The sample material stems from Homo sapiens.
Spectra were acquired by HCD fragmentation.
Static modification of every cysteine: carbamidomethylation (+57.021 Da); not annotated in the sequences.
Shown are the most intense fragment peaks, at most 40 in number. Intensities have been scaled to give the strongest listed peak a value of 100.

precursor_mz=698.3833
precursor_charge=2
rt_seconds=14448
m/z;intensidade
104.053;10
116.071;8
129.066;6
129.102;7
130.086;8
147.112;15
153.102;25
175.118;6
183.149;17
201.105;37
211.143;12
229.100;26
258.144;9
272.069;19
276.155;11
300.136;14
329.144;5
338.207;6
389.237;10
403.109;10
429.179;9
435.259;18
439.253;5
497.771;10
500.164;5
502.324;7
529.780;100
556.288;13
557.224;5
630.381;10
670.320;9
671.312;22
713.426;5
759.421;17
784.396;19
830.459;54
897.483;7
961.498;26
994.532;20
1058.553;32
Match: [-17.0265]-QLLPMAEQLLEK
Match confidence: secure
Modified residues: cyclisation to pyroglutamate on the N-terminus
Precursor mass error: +2.9 ppm
Intensity explained: 72%
Cleavages seen: 9 of 11
Organism: Homo sapiens
Observed mass: 1394.752 Da
Assignments:
104.053 Imm-M
129.102 y1-H2O
130.086 y1-NH3
147.112 y1
183.149 LP-CO internal
201.105 PM-CO internal
211.143 LP internal
229.100 PM internal
258.144 y2-H2O
276.155 y2
300.136 PMA internal
329.144 AEQ internal
338.207 b3
389.237 y3
429.179 PMAE internal
435.259 b4
502.324 y4
529.780 y9++
630.381 y5
670.320 PMAEQL internal
759.421 y6
830.459 y7
961.498 y8
1058.553 y9